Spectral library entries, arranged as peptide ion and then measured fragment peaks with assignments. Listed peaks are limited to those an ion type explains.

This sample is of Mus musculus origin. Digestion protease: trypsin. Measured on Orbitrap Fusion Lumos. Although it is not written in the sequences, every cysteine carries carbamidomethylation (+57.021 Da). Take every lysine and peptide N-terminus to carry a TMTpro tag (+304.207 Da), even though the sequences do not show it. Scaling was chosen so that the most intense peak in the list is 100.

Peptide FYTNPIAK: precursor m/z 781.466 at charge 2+
1040.573: 13 (b(6)+)
1012.576: 6 (a(6)+)
947.586: 6 (y(6)+)
927.487: 14 (b(5)+)
846.536: 11 (y(5)+)
830.435: 70 (b(4)+)
802.442: 12 (a(4)+)
732.494: 60 (y(4)+)
716.394: 35 (b(3)+)
698.383: 11 (b(3)-H2O+)
688.399: 9 (a(3)+)
635.441: 6 (y(3)+)
615.346: 36 (b(2)+)
587.351: 18 (a(2)+)
522.357: 57 (y(2)+)
452.283: 100 (b(1)+)
451.320: 78 (y(1)+)
424.288: 61 (a(1)+)
325.187: 5 (int. NPI)
305.214: 86 (tag ion)
282.181: 5 (int. PIA)
216.098: 7 (int. TN)
211.144: 10 (int. PI)
183.149: 22 (int. PI-CO)
136.076: 29 (imm(Y))
120.081: 18 (imm(F))
Probability correct: 0.99

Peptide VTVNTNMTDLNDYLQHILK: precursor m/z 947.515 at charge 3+
1280.645: 22 (b(9)+)
1165.618: 6 (b(8)+)
1064.575: 10 (b(7)+)
933.531: 42 (b(6)+)
925.581: 9 (y(5)-NH3+)
819.487: 13 (b(5)+)
814.548: 41 (y(4)+)
718.442: 44 (b(4)+)
677.488: 50 (y(3)+)
604.399: 41 (b(3)+)
586.389: 10 (b(3)-H2O+)
576.403: 6 (a(3)+)
564.404: 100 (y(2)+)
505.330: 48 (b(2)+)
451.320: 84 (y(1)+)
404.283: 56 (b(1)+)
379.208: 10 (int. LQH)
376.288: 21 (a(1)+)
305.214: 40 (tag ion)
266.124: 9 (int. QH)
251.150: 9 (int. HI)
223.155: 18 (int. HI-CO)
216.097: 11 (int. NT)
201.123: 14 (int. TV)
136.075: 34 (imm(Y))
110.071: 53 (imm(H))
Probability correct: 0.90

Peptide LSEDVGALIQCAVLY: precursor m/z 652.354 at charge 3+
1490.785: 7 (b(11)+)
1202.694: 18 (b(9)+)
1089.610: 54 (b(8)+)
976.526: 100 (b(7)+)
948.531: 5 (a(7)+)
905.490: 74 (b(6)+)
848.468: 23 (b(5)+)
830.458: 3 (b(5)-H2O+)
820.472: 3 (a(5)+)
749.400: 82 (b(4)+)
731.389: 5 (b(4)-H2O+)
634.373: 10 (b(3)+)
505.331: 7 (b(2)+)
487.320: 4 (b(2)-H2O+)
459.202: 5 (int. QCAV)
418.299: 22 (b(1)+)
390.304: 3 (a(1)+)
360.134: 8 (int. QCA)
331.143: 10 (int. CAV)
305.215: 10 (tag ion)
295.165: 13 (y(2)+)
289.096: 4 (int. QC)
242.150: 8 (int. IQ)
232.075: 5 (int. CA)
182.081: 22 (y(1)+)
136.076: 19 (imm(Y))
Probability correct: 0.99